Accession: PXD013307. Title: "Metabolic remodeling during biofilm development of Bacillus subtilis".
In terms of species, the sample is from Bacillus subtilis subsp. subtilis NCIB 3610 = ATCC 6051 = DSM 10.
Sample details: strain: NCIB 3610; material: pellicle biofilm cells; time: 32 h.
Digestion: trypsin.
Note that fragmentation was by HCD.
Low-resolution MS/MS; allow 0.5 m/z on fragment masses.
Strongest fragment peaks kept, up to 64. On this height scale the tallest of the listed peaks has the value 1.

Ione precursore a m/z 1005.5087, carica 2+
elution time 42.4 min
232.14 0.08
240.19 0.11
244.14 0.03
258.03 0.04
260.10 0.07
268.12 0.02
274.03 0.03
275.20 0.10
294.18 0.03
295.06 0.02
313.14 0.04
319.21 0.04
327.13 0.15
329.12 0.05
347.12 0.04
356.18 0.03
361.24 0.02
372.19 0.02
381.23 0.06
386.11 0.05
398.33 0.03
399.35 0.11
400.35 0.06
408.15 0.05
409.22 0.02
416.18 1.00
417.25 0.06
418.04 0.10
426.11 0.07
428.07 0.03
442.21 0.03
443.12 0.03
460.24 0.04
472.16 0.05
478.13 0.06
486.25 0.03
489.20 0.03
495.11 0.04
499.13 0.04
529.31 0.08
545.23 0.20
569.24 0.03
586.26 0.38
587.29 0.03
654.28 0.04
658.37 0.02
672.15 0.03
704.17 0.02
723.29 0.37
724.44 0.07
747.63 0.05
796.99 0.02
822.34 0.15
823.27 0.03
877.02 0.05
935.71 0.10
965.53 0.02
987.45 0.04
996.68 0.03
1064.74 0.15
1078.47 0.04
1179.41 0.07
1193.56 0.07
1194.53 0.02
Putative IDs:
- GSIC(cam)VSVNEELVHGIPGSR [very strong, 99%]
Modifications: carbamidomethylation on C4 | Precursor mass error: +1.4 ppm | Intensity explained: 59% | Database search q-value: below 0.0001 | Source protein: Methionine aminopeptidase 1 (map, P19994) | Location: 65-83 | Species: Bacillus subtilis
Ions assigned:
* 319.21 = y3 +GSR
* 416.18 = y4 +P
* 529.31 = y5 +I
* 586.26 = y6 +G
* 723.29 = y7 +H
* 822.34 = y8 +V
* 935.71 = y9 +L
* 1064.74 = y10 +E
* 1193.56 = y11 +E
* 258.03 = b3 +GSI
* 418.04 = b4 +C(cam)
* 244.14 = y2-H2O
* 569.24 = y6-NH3
* 240.19 = b3-H2O
* 499.13 = b5-H2O
* 489.20 = a5
* 417.25 = y4 13C
* 587.29 = y6 13C
* 724.44 = y7 13C
* 823.27 = y8 13C
* 1194.53 = y11 13C